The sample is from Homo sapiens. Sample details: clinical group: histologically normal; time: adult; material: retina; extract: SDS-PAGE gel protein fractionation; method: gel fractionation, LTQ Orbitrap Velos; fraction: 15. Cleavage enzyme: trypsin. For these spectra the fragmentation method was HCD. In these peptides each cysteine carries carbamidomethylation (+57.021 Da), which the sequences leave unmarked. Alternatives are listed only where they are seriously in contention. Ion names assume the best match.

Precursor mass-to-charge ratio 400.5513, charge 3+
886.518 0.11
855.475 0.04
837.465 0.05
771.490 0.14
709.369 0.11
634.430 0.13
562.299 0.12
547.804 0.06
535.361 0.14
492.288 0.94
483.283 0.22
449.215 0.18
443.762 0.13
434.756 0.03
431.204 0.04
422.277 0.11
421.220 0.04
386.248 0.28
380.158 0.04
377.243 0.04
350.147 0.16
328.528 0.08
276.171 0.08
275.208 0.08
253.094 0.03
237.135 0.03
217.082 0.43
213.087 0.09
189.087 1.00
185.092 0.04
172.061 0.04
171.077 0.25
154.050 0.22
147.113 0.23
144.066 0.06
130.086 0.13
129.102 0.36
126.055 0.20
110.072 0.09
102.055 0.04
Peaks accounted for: y1 at 147.11, y2 at 275.21, y3 at 422.28, y4 at 535.36, y5 at 634.43, y6 at 771.49, y6++ at 386.25, y7 at 886.52, y7++ at 443.76, y8++ at 492.29, y8+++ at 328.53, b2 at 217.08, y1-H2O at 129.10, y1-NH3 at 130.09, y9-H2O++ at 547.80, a2 at 189.09, internal PN[Deamidated]-CO at 185.09, internal PN[Deamidated] at 213.09, internal HV at 237.14, internal N[Deamidated]H at 253.09, internal FK at 276.17, internal PN[Deamidated]H at 350.15, internal PN[Deamidated]HV at 449.22, internal PN[Deamidated]HVI at 562.30, internal PN[Deamidated]HVIF at 709.37, E immonium at 102.06, H immonium at 110.07
Sequence: SEPN[Deamidated]HVIFKK
Match confidence: very strong, 99%
PTMs: deamidation on N4; Molecular formula: C55H86N14O16; Precursor mass error: -2.1 ppm; Precursor neutral mass: 1198.632 Da; Residues whose order the peaks leave open: S1-E2